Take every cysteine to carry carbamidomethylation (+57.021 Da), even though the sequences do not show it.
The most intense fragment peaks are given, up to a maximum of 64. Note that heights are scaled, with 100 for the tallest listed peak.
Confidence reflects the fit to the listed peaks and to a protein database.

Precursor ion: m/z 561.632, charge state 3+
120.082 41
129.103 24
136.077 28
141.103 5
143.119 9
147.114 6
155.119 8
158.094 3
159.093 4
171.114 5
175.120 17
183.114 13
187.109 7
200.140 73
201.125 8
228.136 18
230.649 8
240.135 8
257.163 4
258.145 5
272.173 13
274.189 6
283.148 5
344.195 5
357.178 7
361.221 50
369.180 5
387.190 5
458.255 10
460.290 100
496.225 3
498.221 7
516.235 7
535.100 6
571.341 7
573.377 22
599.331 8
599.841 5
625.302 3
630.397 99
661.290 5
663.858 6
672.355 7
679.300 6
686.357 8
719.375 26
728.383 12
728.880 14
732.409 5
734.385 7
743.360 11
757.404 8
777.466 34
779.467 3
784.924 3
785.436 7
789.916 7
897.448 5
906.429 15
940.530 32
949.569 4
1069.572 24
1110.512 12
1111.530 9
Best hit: NLEEKEYFGIVSVR - 99%
Modifications: none; Formula: C76H119N19O24; Matched intensity: 77%; Bond coverage: 12 of 13; Protein match: Glycoprotein integral membrane protein 1 (GINM1, Q9NU53); Residues: 100-113; Precursor neutral mass: 1681.874 Da; Residues the ladder does not order: E4-K5
Fragment matches: y1 (175.120) | y2 (274.189) | y3 (361.221) | y4 (460.290) | y4++ (230.649) | y5 (573.377) | y6 (630.397) | y7 (777.466) | y8 (940.530) | y9 (1069.572) | y11++ (663.858) | y12++ (728.383) | y13++ (784.924) | b2 (228.136) | b3 (357.178) | b6 (743.360) | b7 (906.429) | b9 (1110.512) | y1-NH3 (158.094) | y2-NH3 (257.163) | y3-NH3 (344.195) | y12-H2O++ (719.375) | a2 (200.140) | int. GI-CO (143.119) | int. GI (171.114) | int. VS (187.109) | int. EK-H2O (240.135) | int. EK (258.145) | int. EEK-H2O (369.180) | int. EEK (387.190) | int. EEKE (516.235) | immonium F (120.082) | immonium Y (136.077) | y12++ iso1 (728.880)

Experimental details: The sample derives from Homo sapiens. The fragments were produced by HCD.